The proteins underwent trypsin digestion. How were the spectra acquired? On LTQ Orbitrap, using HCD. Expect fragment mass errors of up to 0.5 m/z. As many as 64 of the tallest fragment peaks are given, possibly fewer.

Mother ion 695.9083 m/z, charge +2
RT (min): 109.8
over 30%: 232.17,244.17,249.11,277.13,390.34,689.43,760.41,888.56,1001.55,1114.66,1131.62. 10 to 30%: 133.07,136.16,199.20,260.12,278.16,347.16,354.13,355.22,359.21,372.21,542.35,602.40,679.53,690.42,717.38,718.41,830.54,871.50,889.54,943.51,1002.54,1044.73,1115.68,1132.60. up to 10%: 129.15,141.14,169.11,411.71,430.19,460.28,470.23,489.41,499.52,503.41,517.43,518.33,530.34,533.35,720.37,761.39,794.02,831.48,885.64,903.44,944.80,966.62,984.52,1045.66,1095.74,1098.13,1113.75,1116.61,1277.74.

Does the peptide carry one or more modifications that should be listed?
No.

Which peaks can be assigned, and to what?
244.17 = y2, 542.35 = y5, 689.43 = y6, 760.41 = y7, 888.56 = y8, 1001.55 = y9, 1114.66 = y10, 1277.74 = y11, 277.13 = b2, 390.34 = b3, 503.41 = b4, 129.15 = y1-H2O, 354.13 = y3-H2O, 355.22 = y3-NH3, 871.50 = y8-NH3, 984.52 = y9-NH3, 260.12 = b2-NH3, 249.11 = a2, 372.21 = y3 or b3-H2O, 136.16 = immonium Y, 690.42 = y6 iso1, 761.39 = y7 iso1, 889.54 = y8 iso1, 1115.68 = y10 iso1

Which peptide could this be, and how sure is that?
IYIIQAFGLQPK
Confidence: high, 99%
Alternative assignments: none

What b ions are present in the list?
b2, b3 and b4.

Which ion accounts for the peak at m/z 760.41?
m/z 760.41 is y7: the last 7 residues (AFGLQPK), charge 1+.

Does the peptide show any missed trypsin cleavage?
Missed cleavages: none.

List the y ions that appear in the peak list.
y2, y5, y6, y7, y8, y9, y10 and y11.